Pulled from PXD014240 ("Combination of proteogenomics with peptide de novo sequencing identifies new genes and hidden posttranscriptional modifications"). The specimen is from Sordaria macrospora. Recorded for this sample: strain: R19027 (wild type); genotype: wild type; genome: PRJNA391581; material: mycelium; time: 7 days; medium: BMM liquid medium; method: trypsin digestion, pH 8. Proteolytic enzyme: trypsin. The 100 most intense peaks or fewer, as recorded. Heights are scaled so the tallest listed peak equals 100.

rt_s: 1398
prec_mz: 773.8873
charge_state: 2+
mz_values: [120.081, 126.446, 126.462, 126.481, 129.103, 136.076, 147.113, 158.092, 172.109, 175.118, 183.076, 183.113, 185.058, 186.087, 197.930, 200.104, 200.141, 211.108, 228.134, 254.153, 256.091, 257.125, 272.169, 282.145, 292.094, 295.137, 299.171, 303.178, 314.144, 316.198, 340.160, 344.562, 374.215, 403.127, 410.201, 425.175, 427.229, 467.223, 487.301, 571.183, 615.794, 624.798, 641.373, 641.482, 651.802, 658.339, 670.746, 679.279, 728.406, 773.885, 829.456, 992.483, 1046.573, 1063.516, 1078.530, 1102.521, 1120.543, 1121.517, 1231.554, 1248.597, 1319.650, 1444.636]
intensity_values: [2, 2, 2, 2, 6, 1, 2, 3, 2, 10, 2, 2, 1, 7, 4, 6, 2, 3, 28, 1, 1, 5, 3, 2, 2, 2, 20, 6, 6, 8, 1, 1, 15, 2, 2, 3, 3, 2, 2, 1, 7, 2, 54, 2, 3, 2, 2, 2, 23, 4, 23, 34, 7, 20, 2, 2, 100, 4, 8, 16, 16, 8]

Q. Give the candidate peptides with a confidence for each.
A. INAQGAM[+31.9898]TSPGLAQR (90%)

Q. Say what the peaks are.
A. y1-NH3 (158.092); int(AQ-CO) (172.109); y1 (175.118); int(NA) (186.087); int(AQ) (200.104); a2 (200.141); b2-NH3 (211.108); b2 (228.134); int(AQG) (257.125); b3-NH3 (282.145); int(GAM[+31.9898]) (292.094); b3 (299.171); y2 (303.178); int(NAQ) (314.144); y3 (374.215); b4-NH3 (410.201); b4 (427.229); b5-NH3 (467.223); y4 (487.301); y12-H2O^2+ (615.794); y12^2+ (624.798); y6 (641.373); y13-NH3^2+ (651.802); y7 (728.406); precursor^2+ (773.885); y8 (829.456); y9 (992.483); y10 (1063.516); y11-H2O (1102.521); y11 (1120.543); y12-NH3 (1231.554); y12 (1248.597); y13 (1319.650)

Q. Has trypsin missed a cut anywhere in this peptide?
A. It has none.

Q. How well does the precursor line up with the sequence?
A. The calculated m/z is 773.8857, so the error is +2.0 ppm.

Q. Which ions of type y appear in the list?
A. y1, y2, y3, y4, y6, y7, y8, y9, y10, y11, y12 and y13.